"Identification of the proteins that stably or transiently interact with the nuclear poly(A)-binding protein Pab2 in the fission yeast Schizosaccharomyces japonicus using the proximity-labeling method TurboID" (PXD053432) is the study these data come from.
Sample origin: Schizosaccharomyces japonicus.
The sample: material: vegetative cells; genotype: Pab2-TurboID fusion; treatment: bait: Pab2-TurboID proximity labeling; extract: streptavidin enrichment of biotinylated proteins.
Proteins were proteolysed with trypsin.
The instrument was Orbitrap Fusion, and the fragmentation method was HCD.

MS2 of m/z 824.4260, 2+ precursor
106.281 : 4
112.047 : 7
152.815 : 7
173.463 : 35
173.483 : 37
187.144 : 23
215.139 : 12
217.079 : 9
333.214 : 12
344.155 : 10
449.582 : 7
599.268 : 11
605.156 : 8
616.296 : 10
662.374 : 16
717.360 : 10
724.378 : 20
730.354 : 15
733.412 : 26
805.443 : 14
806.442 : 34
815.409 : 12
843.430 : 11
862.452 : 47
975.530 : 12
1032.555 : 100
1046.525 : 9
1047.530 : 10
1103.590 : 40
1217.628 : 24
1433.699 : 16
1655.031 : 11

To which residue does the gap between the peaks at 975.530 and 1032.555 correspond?
With a residue mass of 57.021, glycine (G) matches the gap of 57.025.

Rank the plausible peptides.
1. TLSENAGLEATDIVSK (confident, 99%)

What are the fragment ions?
a2 = 187.144, b2 = 215.139, y3 = 333.214, b6-NH3 = 599.268, b6 = 616.296, y6 = 662.374, y14++ = 717.360, y7 = 733.412, precursor-H2O++ = 815.409, y8 = 862.452, y9 = 975.530, y10 = 1032.555, y11 = 1103.590, y12 = 1217.628, y14 = 1433.699

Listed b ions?
b2 and b6.

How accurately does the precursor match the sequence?
That is an error of +0.7 ppm, since the calculated m/z is 824.4254.

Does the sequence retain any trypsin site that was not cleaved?
No site was missed.

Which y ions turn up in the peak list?
y3, y6, y7, y8, y9, y10, y11, y12 and y14.